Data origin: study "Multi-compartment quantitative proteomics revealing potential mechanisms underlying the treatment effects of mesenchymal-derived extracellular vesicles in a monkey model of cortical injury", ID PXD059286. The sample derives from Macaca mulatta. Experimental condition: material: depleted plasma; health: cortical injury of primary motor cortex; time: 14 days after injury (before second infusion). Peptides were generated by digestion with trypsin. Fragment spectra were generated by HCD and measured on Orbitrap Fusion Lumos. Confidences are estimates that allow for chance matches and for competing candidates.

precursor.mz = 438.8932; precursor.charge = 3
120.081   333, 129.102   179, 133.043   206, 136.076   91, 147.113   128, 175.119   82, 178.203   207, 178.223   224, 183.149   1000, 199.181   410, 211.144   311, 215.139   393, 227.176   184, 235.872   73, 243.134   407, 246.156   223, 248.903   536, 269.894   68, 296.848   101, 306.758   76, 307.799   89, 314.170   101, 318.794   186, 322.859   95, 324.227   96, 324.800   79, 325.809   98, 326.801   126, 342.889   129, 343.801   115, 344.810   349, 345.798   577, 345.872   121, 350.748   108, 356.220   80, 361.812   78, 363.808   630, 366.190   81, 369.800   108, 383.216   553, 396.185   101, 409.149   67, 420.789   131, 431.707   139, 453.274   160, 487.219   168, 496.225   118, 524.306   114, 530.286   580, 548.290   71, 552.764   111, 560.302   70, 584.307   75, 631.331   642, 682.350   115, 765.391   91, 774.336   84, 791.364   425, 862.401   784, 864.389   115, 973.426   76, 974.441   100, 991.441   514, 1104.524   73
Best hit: PLLEAC[Carbamidomethyl]TFHRA - 99%
Molecular formula: C58H91N17O16S; Calculated monoisotopic mass: 1313.6550 Da; Error: +2.1 ppm; Cleavages seen: 8 of 10; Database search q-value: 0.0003; Measured neutral mass: 1313.658 Da; Specificity: one end was not made by the enzyme
Assigned peaks: Imm-F (120.081); Imm-C(cam) (133.043); a2 (183.149); internal-LL-CO (199.181); b2 (211.144); internal-LE-CO (215.139); internal-LL (227.176); internal-LE (243.134); y2 (246.156); internal-LEA (314.170); b3 (324.227); internal-LLE (356.220); y3-NH3 (366.190); y3 (383.216); y6++ (396.185); y7++ (431.707); b4 (453.274); y8-H2O++ (487.219); y8++ (496.225); b5 (524.306); y4 (530.286); y9++ (552.764); y5 (631.331); y6-NH3 (774.336); y6 (791.364); y7 (862.401); y8-H2O (973.426); y8 (991.441); y9 (1104.524)